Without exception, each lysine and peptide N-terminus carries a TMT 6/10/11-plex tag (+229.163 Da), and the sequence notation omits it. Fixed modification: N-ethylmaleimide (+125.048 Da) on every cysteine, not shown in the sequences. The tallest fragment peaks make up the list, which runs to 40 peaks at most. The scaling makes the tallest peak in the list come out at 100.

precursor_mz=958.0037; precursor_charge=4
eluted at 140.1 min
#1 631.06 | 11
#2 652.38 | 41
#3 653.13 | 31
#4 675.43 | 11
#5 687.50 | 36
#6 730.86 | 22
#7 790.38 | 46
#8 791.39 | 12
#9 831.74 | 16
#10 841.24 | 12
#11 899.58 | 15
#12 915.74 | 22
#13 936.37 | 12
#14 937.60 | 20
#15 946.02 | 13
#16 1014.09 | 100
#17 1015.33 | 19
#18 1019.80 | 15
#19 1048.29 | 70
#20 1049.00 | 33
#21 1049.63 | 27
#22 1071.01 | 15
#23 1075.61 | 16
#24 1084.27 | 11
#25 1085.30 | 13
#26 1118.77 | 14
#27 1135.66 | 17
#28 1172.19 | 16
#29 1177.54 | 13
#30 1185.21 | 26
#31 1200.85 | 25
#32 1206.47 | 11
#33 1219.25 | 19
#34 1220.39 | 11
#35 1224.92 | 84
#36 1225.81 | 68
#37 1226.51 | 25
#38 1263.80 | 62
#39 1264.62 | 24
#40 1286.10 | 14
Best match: SQMVDLKAEGYCEELMDTFRPDIVVK (firm)
Modified residues: only the fixed ones; Bonds covered: 11 of 25; Taxon: Mus musculus; Stretches of unproven order: S1-V4, L6-K7, A8-E9, G10-Y11, C12-E13, L15-M16, T18-R20, P21-D22, I23-K26
Interpreted peaks:
#1 631.06 | 11 [b7++]
#2 652.38 | 41 [y9++]
#3 653.13 | 31 [?]
#4 675.43 | 11 [b4]
#5 687.50 | 36 [y4]
#6 730.86 | 22 [b9++]
#7 790.38 | 46 [b5]
#8 791.39 | 12 [b5 13C]
#9 831.74 | 16 [?]
#10 841.24 | 12 [b11++]
#11 899.58 | 15 [y6]
#12 915.74 | 22 [?]
#13 936.37 | 12 [?]
#14 937.60 | 20 [?]
#15 946.02 | 13 [?]
#16 1014.09 | 100 [y21+++]
#17 1015.33 | 19 [?]
#18 1019.80 | 15 [b13++]
#19 1048.29 | 70 [b22+++]
#20 1049.00 | 33 [?]
#21 1049.63 | 27 [?]
#22 1071.01 | 15 [?]
#23 1075.61 | 16 [?]
#24 1084.27 | 11 [b14++]
#25 1085.30 | 13 [?]
#26 1118.77 | 14 [?]
#27 1135.66 | 17 [?]
#28 1172.19 | 16 [?]
#29 1177.54 | 13 [?]
#30 1185.21 | 26 [y17++]
#31 1200.85 | 25 [?]
#32 1206.47 | 11 [b16++]
#33 1219.25 | 19 [?]
#34 1220.39 | 11 [?]
#35 1224.92 | 84 [?]
#36 1225.81 | 68 [?]
#37 1226.51 | 25 [?]
#38 1263.80 | 62 [b17++]
#39 1264.62 | 24 [?]
#40 1286.10 | 14 [?]

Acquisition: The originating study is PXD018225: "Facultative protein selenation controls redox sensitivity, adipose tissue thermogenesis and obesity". Sample: Mus musculus. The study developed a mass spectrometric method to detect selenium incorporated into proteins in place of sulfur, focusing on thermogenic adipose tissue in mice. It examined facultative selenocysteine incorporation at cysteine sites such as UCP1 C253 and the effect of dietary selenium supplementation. The digestion used trypsin. Fragment spectra were generated by CID and measured on LTQ Orbitrap Velos. Low-resolution MS/MS; allow 0.5 m/z on fragment masses.